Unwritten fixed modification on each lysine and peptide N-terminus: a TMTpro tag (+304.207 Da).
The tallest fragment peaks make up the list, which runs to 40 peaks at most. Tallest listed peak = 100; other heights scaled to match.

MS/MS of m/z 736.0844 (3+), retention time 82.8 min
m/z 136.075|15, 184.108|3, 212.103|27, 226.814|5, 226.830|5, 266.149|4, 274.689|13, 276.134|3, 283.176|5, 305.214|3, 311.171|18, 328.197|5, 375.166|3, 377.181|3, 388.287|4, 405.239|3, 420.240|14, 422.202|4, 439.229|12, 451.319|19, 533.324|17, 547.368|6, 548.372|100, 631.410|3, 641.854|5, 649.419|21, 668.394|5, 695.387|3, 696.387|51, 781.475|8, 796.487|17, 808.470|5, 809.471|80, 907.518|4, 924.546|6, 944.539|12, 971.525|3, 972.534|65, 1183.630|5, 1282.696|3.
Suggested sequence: DIYLYPNVQFTPK 99%
Elemental formula: C93[13C]14H162N18[15N]4O27
Precursor error: -0.8 ppm
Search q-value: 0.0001
Protein match: Uncharacterized protein (Bd3000, Q6MIZ4)
Species: Bdellovibrio bacteriovorus
Residues whose order the peaks leave open: P6-N7
Assignments:
136.08	Y immonium
184.11	internal-PN-CO
212.10	internal-PN
274.69	y2²⁺
276.13	internal-QF
305.21	cleaved tag
311.17	internal-PNV
375.17	internal-YPN
377.18	internal-QFT
420.24	b1
439.23	internal-PNVQ
451.32	y1
533.32	b2
548.37	y2
631.41	y3-H2O
649.42	y3
668.39	a3
696.39	b3
781.48	a4
796.49	y4
809.47	b4
907.52	y5-NH3
924.55	y5
944.54	a5
972.53	b5
1183.63	b7
1282.70	b8

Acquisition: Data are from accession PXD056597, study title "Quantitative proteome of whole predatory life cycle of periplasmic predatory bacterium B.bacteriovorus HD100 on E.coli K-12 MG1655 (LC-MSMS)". Biological source: Bdellovibrio bacteriovorus HD100. Recorded for this sample: strain: HD100 and K-12 MG1655; material: cell pellet; genotype: wild type; medium: Ca/HEPES buffer. Digestion was done with trypsin. Data acquired on Orbitrap Fusion Lumos.